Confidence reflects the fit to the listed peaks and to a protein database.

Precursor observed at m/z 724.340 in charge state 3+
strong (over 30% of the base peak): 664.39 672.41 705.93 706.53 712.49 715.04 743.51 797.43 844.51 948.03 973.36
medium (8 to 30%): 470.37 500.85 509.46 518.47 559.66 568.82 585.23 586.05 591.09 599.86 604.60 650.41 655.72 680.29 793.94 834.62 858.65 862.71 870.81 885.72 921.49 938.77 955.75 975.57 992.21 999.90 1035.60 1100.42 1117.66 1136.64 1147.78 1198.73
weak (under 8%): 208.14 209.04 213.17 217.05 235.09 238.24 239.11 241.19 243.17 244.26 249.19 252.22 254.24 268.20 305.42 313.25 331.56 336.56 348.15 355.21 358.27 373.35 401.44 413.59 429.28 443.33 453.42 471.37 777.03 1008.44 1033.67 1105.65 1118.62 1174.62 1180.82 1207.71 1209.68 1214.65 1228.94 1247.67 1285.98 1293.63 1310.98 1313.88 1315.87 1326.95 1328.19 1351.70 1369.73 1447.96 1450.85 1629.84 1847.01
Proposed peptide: YIK(+8.01)EYESNYETASDDSLK(+8.01) (prob. 0.99)
Modified residues: a heavy SILAC label on K3 and a heavy SILAC label on K18
Calculated mass: 2169.9925 Da
Intensity explained: 52%
Organism: Staphylococcus aureus
Order taken from the database: Y1-I2, K3-E4, Y5-E6, L17-K18
Fragment annotation:
| m/z | ion |
|---|---|
| 249.19 | a2 |
| 268.20 | y2 |
| 355.21 | y3 |
| 470.37 | y4 |
| 509.46 | b8-H2O++ |
| 518.47 | b8++ |
| 568.82 | y10++ |
| 585.23 | y5 |
| 591.09 | b9-H2O++ |
| 599.86 | b9++ |
| 655.72 | b10-H2O++ or b10-NH3++ |
| 664.39 | b10++ |
| 672.41 | y6 |
| 705.93 | b11-H2O++ |
| 715.04 | b11++ |
| 743.51 | y7 |
| 793.94 | b13++ |
| 834.62 | b6 |
| 844.51 | y8 |
| 921.49 | b7 |
| 948.03 | y16++ |
| 973.36 | y9 |
| 1035.60 | b8 |
| 1136.64 | y10 |
| 1198.73 | b9 |
| 1629.84 | y14 |

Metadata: The sample derives from Staphylococcus aureus subsp. aureus str. Newman. Peptides were produced with trypsin as the protease. Expect fragment mass errors of up to 0.5 m/z.